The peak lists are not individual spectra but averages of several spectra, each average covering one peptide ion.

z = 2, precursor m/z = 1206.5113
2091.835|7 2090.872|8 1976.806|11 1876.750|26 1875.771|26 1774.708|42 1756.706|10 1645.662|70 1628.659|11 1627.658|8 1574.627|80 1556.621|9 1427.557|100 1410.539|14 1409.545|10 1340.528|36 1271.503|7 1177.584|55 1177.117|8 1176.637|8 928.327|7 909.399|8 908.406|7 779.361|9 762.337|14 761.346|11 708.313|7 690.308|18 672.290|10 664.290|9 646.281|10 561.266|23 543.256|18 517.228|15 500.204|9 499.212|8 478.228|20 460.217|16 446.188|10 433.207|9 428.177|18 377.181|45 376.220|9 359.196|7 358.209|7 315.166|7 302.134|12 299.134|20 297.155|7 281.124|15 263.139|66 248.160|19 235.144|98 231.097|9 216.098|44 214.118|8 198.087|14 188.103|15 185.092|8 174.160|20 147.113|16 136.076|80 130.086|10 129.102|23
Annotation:
- y1 +K, 147.113
- y2 +T, 248.160
- y3 +Q, 376.220
- b2 +YV, 263.139
- b3 +N, 377.181
- b4 +T, 478.228
- b6 +TE, 708.313
- b7 +A, 779.361
- y1-H2O, 129.102
- y1-NH3, 130.086
- y3-H2O, 358.209
- y3-NH3, 359.196
- b4-H2O, 460.217
- b5-H2O, 561.266
- b6-H2O, 690.308
- b7-H2O, 761.346
- b7-NH3, 762.337
- b8-H2O, 908.406
- b8-NH3, 909.399
- a2, 235.144
- VNT-H2O internal, 297.155
- TEA internal, 302.134
- VNT internal, 315.166
- NTTE internal, 446.188
- immonium Y, 136.076
Suggested sequence: YVNTTEAFSC[+57.0215]TEIDGMNCQTK
Est. probability: 90%
PTMs: carbamidomethylation on C10 | Elemental formula: C99H154N26O38S3 | Theoretical neutral mass: 2411.0079 Da | Share of listed intensity explained: 40%

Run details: Derived from Escherichia coli. The fragments were produced by HCD.